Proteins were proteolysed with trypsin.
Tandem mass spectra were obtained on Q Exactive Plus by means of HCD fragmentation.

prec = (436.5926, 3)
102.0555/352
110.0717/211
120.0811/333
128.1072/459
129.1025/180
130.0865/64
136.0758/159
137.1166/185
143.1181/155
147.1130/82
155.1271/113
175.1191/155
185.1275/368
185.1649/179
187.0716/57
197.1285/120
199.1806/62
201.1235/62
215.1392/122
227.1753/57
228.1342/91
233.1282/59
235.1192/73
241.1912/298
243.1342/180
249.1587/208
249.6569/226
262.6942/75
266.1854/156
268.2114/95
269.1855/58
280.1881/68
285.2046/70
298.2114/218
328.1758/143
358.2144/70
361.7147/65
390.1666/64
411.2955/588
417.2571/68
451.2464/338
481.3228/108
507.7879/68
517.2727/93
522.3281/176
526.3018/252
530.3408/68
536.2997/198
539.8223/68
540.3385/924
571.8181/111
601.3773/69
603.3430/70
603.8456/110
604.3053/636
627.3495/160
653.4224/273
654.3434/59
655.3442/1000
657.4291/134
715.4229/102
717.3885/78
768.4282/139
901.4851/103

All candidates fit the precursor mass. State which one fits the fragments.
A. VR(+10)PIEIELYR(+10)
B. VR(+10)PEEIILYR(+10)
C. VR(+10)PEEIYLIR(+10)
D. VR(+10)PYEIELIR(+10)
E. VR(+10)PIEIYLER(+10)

Final answer: D, VR(+10)PYEIELIR(+10). Matched fragment ions of the b and y series: 2 for A, 2 for B, 4 for C, 10 for D and 2 for E.

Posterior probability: 0.99
Peak identities: 102.0555 imm(E) | 136.0758 imm(Y) | 185.1275 y1 | 249.1587 b2-NH3 | 266.1854 b2 | 298.2114 y2 | 328.1758 b5++ | 390.1666 int(PYE) | 411.2955 y3 | 522.3281 y4-H2O | 526.3018 b4 | 540.3385 y4 | 627.3495 a5 | 653.4224 y5 | 655.3442 b5 | 768.4282 b6